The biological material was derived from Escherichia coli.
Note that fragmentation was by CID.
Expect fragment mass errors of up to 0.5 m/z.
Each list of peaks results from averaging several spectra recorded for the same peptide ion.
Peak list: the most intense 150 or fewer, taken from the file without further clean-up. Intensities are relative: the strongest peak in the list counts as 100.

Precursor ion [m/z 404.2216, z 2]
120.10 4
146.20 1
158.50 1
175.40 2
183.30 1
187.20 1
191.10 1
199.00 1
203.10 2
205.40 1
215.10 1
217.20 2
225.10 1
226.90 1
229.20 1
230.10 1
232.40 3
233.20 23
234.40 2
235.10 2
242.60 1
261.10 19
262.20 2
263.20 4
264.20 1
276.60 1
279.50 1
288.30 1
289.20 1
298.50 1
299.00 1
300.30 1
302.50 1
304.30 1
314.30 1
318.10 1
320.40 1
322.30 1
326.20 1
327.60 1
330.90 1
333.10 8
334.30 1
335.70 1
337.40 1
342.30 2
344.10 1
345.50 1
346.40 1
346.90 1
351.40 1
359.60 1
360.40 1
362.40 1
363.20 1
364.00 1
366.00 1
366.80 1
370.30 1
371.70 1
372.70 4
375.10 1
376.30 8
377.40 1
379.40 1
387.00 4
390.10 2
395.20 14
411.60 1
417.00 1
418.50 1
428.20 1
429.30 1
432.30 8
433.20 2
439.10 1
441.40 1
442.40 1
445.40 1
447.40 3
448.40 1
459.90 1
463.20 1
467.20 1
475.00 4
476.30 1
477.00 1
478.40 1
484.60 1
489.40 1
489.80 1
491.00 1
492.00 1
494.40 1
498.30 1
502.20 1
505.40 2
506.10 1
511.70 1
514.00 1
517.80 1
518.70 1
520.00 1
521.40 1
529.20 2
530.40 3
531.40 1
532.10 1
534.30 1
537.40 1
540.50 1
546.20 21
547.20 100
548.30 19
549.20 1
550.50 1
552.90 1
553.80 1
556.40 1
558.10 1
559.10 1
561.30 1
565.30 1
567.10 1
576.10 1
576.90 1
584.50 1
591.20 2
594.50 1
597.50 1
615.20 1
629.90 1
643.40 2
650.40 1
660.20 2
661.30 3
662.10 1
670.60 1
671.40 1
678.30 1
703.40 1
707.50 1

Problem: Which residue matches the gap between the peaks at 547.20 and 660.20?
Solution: Gap of 113.00 observed, consistent with residue mass 113.08 for leucine or isoleucine (L/I).

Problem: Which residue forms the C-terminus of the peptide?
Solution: R (arginine).

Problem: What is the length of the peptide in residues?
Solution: The peptide is 7 residues long.

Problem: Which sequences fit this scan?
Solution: FLDVTGR (very high, 99%)

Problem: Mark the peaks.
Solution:
y3+ 333.10
y4+ 432.30
y5+ 547.20
y6+ 660.20
b2+ 261.10
b3+ 376.30
b4+ 475.00
a2+ 233.20
precursor-H2O++ 395.20
b3+ 13C 377.40
y4+ 13C 433.20
y5+ 13C 548.30

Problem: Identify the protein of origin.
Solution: DNA-binding transcriptional dual regulator CRP (crp, P0ACJ8), residues 137 to 143.

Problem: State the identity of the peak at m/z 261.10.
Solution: The ion observed at m/z 261.10 is b2+. It represents the first 2 residues (FL), charge 1+.

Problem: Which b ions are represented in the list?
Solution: b2, b3 and b4.

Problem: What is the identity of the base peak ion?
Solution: For m/z 547.20, the assignment is y5+: the last 5 residues (DVTGR), charge 1+.